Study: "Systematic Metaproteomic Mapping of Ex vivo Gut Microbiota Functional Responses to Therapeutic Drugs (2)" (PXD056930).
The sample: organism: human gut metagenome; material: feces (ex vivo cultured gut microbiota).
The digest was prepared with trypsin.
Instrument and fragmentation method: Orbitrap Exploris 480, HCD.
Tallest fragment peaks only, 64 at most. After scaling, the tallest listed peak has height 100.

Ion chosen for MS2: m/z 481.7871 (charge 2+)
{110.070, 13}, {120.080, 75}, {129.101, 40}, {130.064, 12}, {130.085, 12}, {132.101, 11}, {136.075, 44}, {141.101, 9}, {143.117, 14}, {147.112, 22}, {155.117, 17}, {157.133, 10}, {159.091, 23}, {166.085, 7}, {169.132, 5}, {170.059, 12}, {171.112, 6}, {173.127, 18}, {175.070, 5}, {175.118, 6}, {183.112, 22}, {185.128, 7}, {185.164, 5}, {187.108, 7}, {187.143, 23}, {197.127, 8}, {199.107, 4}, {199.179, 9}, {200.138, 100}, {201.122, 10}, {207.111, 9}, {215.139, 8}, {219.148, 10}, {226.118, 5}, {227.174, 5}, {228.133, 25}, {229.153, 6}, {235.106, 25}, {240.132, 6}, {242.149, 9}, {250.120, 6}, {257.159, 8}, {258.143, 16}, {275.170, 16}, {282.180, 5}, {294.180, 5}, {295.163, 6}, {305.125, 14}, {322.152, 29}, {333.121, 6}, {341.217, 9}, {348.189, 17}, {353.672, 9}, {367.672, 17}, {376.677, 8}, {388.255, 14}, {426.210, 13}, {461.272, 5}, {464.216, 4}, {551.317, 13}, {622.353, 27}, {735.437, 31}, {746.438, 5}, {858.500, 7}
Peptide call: NLLAYLQK
Est. probability: 99%
PTMs: none
Molecular formula: C45H75N11O12
Calculated mass: 961.5597 Da
Bond coverage: 6 of 7
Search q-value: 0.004
Order not fixed by the main ion series: N1-L2
Fragment ions:
129.10 → y1-H2O
130.09 → y1-NH3
136.08 → imm. Y
147.11 → y1
200.14 → a2
228.13 → b2
257.16 → y2-H2O
258.14 → y2-NH3
275.17 → y2
341.22 → b3
348.19 → int. LAY
388.26 → y3
461.27 → int. LLAY
551.32 → y4
622.35 → y5
735.44 → y6